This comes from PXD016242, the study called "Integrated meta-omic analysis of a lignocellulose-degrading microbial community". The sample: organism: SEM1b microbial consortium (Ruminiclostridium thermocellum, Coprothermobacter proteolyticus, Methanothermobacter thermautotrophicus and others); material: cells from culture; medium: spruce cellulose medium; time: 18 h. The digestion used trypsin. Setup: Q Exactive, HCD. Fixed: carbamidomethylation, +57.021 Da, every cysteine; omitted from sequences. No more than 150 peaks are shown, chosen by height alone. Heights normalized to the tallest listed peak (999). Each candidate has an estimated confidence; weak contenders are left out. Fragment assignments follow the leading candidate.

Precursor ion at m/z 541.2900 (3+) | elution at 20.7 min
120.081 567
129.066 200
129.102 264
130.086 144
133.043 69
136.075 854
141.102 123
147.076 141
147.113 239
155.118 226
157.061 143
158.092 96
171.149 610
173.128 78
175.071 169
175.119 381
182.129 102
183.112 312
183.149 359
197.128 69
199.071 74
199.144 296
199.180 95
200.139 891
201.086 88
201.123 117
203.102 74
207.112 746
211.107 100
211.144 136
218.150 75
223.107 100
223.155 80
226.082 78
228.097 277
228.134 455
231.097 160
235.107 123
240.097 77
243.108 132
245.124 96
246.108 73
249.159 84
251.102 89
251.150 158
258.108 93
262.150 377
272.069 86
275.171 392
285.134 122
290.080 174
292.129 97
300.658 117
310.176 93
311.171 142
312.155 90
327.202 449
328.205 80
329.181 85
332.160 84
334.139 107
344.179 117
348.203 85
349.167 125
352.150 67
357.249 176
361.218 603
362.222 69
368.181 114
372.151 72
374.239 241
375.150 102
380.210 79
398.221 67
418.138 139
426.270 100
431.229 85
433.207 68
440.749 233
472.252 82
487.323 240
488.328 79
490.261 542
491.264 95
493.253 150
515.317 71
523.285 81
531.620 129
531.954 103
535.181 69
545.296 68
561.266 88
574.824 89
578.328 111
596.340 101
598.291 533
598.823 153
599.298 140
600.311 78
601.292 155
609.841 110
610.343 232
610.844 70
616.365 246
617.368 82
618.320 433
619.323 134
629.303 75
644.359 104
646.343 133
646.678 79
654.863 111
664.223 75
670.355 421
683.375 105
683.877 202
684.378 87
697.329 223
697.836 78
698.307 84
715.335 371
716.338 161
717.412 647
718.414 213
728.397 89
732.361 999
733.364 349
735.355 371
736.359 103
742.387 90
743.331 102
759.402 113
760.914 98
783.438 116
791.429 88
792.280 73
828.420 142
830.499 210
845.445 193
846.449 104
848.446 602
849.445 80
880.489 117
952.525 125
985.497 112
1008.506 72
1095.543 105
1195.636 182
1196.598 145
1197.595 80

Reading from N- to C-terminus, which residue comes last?
Residue: arginine (R).

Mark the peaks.
175.119  y1
262.150  y2
361.218  y3
490.261  y4
618.320  y5
732.361  y6
845.445  y7
1008.506  y8
1095.543  y9
1196.598  y10
199.144  b2
327.202  b3
426.270  b4
158.092  y1-NH3
245.124  y2-NH3
472.252  y4-H2O
600.311  y5-H2O
601.292  y5-NH3
300.658  y5-H2O^2
715.335  y6-NH3
828.420  y7-NH3
310.176  b3-NH3
596.340  b6-H2O
759.402  b7-H2O
171.149  a2
311.171  internal QVT-H2O
329.181  internal QVT
334.139  internal TSY-H2O
352.150  internal TSY
372.151  internal NQE
136.075  Imm-Y
328.205  b3 isotope
362.222  y3 isotope
491.264  y4 isotope
619.323  y5 isotope
716.338  y6-NH3 isotope
733.364  y6 isotope
846.449  y7 isotope
1197.595  y10 isotope

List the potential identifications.
VVQVTSYINQEVSR, 99%

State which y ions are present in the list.
y1, y2, y3, y4, y5, y6, y7, y8, y9 and y10.

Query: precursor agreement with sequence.
The deviation from the calculated m/z of 541.2897 is +0.6 ppm.